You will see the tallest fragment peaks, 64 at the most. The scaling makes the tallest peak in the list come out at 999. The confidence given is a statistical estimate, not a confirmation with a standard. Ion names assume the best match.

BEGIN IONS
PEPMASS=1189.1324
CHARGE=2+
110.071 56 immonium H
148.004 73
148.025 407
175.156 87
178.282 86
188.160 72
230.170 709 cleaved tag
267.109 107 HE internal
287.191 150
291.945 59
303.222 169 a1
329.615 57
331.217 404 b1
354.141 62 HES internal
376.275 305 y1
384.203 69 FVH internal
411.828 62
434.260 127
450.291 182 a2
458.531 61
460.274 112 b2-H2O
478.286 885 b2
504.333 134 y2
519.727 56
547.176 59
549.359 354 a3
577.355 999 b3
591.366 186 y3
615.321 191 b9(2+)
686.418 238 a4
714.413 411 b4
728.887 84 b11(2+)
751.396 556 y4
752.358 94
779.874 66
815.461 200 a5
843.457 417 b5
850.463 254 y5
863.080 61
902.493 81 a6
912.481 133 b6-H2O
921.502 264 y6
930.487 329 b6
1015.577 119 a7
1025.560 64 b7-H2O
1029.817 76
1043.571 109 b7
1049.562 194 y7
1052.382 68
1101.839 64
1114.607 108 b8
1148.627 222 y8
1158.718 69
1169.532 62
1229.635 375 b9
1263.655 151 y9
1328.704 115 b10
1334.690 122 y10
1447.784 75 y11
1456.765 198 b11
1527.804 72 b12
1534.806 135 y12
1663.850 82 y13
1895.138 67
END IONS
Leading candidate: [+229.1629]-TFVHESLADVQAVC[+57.0215]SQK[+229.1629] - secure
Modified residues: a TMT 6/10/11-plex tag on the N-terminus, carbamidomethylation on C14 and a TMT 6/10/11-plex tag on K17
Theoretical neutral mass: 2376.2513 Da
Matched intensity: 83%
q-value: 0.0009
Organism: Bos taurus
Order not shown by the fragments: none

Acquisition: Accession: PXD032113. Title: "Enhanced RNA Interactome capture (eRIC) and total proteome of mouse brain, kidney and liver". Derived from Mus musculus. The sample: strain: C57BL/6J; genotype: wild type. Enzyme used for proteolysis: trypsin. Data were collected on Orbitrap Fusion Lumos.